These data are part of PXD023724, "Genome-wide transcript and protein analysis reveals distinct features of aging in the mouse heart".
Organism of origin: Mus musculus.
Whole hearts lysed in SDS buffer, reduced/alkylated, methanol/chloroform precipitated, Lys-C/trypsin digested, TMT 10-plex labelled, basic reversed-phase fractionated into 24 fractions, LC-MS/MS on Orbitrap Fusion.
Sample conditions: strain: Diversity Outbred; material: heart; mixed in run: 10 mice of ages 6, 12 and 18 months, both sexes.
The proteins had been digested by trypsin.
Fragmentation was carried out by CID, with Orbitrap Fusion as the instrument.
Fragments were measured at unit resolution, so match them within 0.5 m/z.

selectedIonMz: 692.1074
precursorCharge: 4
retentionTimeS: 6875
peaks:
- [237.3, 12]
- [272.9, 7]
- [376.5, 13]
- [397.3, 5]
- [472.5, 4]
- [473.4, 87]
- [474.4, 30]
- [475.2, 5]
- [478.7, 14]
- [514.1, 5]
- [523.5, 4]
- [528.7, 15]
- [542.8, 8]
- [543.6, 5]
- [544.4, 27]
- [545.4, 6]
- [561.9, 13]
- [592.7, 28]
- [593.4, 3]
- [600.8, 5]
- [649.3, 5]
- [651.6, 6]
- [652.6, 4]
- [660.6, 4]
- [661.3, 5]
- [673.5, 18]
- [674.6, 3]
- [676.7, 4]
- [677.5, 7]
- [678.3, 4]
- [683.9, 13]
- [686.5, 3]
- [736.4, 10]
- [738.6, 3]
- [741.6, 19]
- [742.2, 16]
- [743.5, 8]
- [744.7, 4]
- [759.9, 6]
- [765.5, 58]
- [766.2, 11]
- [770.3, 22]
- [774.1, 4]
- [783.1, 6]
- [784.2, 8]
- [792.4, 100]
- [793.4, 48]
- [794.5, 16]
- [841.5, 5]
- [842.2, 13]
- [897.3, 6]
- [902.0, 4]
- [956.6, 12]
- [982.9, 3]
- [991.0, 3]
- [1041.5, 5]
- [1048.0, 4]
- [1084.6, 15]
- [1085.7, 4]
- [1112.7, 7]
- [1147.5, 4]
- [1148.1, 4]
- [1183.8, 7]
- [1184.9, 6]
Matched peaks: 792.4 [y13 2+]; 473.4 [y2]; 765.5 [a5]; 474.4 [y2 M+1]; 592.7 [b8 2+]; 544.4 [y3]; 1084.6 [b7]; 376.5 [y1]; 237.3 [y2 2+]; 956.6 [b6]; 736.4 [b4]; 1183.8 [b8]; 545.4 [y3 M+1]; 1184.9 [b8 M+1]; 841.5 [y14 2+]; 1085.7 [b7 M+1]
Hits:
1. (tmt)-LYTEGYQVPPGATYTAIEAPK(tmt) plus a potassium ion in place of a proton (+37.956 Da), site not determined [40%]